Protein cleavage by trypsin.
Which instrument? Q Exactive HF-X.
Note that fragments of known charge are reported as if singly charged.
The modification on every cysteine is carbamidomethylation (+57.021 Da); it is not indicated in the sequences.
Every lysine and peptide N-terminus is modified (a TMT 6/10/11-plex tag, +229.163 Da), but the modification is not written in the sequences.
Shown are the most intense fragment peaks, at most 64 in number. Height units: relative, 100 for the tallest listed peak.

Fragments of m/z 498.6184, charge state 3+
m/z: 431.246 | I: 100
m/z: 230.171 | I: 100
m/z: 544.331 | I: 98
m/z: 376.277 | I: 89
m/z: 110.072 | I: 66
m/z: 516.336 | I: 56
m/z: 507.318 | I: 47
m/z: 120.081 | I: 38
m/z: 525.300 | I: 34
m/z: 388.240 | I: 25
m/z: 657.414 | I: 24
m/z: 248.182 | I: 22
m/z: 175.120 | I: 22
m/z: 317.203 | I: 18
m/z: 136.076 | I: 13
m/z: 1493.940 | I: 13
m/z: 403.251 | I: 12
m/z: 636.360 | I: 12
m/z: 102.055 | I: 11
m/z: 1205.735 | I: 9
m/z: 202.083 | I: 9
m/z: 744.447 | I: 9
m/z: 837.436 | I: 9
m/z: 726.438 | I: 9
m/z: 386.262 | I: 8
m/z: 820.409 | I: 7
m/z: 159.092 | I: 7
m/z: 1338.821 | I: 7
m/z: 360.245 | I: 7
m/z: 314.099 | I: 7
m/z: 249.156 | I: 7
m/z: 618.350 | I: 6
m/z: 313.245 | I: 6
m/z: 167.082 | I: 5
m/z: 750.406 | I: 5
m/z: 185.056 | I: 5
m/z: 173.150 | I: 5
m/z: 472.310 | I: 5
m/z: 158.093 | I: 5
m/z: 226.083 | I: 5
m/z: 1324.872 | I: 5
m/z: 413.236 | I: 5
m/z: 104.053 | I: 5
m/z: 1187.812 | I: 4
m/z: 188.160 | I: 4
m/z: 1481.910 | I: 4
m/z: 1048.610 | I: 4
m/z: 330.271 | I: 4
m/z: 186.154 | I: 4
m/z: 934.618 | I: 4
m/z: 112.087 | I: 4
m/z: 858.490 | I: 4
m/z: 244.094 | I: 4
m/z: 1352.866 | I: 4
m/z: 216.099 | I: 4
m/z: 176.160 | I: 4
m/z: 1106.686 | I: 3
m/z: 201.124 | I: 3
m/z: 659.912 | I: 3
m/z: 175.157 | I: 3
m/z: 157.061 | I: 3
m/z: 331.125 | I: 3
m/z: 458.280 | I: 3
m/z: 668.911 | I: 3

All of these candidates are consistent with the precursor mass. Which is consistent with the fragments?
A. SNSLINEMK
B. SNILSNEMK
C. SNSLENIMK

SNILSNEMK, option B.

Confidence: 99%
Annotated peaks: 376.277 = y1, 507.318 = y2, 636.360 = y3, 750.406 = y4, 837.436 = y5, 317.203 = b1, 431.246 = b2, 544.331 = b3, 657.414 = b4, 744.447 = b5, 858.490 = b6, 618.350 = y3-H2O, 820.409 = y5-NH3, 413.236 = b2-H2O, 726.438 = b5-H2O, 403.251 = a2, 516.336 = a3, 201.124 = LS internal, 202.083 = SN internal, 216.099 = NE-CO internal, 226.083 = NE-H2O internal, 244.094 = NE internal, 331.125 = SNE internal, 102.055 = imm(E), 104.053 = imm(M), 230.171 = cleaved tag